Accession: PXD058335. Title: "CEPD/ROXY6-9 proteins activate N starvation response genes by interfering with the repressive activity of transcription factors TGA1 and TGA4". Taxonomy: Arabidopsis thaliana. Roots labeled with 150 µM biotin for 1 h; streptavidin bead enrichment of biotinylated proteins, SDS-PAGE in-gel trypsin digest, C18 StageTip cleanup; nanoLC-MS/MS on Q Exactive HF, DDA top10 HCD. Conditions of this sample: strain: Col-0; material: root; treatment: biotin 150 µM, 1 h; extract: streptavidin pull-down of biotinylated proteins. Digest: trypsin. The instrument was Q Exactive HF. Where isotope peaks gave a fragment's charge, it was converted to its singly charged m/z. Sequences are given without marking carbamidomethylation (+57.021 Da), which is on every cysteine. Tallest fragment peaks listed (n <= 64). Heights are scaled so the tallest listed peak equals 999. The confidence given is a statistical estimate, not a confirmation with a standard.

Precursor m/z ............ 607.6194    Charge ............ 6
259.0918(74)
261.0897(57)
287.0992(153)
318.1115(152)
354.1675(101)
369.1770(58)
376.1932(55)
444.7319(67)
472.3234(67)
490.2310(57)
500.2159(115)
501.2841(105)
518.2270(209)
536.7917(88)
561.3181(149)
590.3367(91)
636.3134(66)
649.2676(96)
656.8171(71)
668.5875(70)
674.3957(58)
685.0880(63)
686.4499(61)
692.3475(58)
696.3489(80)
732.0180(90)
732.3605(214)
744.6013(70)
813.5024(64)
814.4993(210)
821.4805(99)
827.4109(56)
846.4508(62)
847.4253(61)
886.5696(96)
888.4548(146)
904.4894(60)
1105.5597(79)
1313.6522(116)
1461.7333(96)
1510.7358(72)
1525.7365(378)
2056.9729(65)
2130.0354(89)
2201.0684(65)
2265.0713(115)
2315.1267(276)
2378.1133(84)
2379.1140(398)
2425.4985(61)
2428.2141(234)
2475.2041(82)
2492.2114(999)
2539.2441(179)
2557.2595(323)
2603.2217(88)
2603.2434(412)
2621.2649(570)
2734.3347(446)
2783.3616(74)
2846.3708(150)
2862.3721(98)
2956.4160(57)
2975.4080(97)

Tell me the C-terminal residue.
It is arginine (R).

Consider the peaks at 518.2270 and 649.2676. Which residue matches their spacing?
Subtraction gives 131.0406, which matches the residue mass of methionine (M) (131.0405).

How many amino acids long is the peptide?
The peptide is 31 residues long.

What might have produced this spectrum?
SLMDAMEELELNAHNAAM(ox)KPDHAHM(ox)FLCILR
Estimated probability: 98%

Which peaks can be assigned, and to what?
y4 = 561.3181 | y5 = 674.3957 | y6 = 821.4805 | y8 = 1105.5597 | y10 = 1313.6522 | y12 = 1525.7365 | y13²⁺ = 827.4109 | y17 = 2056.9729 | y18³⁺ = 732.0180 | y19 = 2265.0713 | y20 = 2379.1140 | y21 = 2492.2114 | y22 = 2621.2649 | y23 = 2734.3347 | b5 = 518.2270 | b6 = 649.2676 | y12-CH4SO = 1461.7333 | y18-CH4SO = 2130.0354 | y19-CH4SO = 2201.0684 | y20-CH4SO = 2315.1267 | y21-CH4SO = 2428.2141 | y21-NH3 = 2475.2041 | y22-CH4SO = 2557.2595 | y22-H2O = 2603.2434 | y24-NH3 = 2846.3708 | y25-NH3 = 2975.4080 | b5-H2O = 500.2159 | a5 = 490.2310 | int. EE = 259.0918 | int. ME = 261.0897 | int. MDA = 318.1115

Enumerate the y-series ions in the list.
y4, y5, y6, y8, y10, y12, y13, y17, y18, y19, y20, y21, y22 and y23.